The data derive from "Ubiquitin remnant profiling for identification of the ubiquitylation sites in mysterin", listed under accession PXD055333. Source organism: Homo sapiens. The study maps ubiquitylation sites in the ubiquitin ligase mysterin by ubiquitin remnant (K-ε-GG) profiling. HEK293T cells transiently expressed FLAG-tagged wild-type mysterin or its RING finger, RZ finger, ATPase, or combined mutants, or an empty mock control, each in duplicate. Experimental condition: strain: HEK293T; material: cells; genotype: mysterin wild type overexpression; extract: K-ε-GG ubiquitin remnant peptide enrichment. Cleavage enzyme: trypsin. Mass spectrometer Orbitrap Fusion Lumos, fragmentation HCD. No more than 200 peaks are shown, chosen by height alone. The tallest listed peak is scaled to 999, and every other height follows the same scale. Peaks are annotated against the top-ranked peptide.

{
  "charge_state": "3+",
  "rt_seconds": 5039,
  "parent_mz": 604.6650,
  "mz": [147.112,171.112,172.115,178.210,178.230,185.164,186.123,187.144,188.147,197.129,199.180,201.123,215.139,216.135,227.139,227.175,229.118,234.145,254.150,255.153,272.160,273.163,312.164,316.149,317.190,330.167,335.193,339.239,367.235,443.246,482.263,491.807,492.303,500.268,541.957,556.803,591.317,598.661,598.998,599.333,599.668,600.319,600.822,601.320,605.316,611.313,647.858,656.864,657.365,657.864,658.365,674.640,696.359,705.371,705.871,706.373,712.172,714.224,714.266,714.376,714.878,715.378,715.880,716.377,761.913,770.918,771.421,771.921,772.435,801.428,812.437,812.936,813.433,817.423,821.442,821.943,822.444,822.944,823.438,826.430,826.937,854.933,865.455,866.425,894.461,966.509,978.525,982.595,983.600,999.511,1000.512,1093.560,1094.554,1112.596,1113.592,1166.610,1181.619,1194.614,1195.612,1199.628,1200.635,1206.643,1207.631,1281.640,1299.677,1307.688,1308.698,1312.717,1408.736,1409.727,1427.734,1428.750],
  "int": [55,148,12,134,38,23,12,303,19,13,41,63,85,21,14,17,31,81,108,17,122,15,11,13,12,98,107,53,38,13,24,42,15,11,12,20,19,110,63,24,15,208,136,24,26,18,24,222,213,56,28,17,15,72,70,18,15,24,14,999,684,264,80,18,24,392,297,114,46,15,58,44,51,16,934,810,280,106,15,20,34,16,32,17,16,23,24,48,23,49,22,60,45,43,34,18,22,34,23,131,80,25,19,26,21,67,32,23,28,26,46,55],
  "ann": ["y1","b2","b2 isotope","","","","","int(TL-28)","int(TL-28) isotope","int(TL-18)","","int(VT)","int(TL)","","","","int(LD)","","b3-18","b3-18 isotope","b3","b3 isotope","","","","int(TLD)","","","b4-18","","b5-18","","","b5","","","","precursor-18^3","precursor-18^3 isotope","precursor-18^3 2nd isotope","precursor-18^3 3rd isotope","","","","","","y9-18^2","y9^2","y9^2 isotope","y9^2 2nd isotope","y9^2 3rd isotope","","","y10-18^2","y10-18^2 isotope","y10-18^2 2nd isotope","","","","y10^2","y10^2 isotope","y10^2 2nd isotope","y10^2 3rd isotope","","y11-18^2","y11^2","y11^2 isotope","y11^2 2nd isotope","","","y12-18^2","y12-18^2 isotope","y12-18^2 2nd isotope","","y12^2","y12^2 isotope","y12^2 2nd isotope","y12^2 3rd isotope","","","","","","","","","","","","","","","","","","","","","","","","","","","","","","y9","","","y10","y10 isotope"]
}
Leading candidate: AVTLDK(+114.04)DAYYRRVK
Confidence: 90%
Mods: a diglycine remnant of ubiquitin on K6
Calculated monoisotopic mass: 1810.9690 Da
Precursor error: +2.3 ppm
Matched intensity: 76%
Cleavages seen: 5 of 13
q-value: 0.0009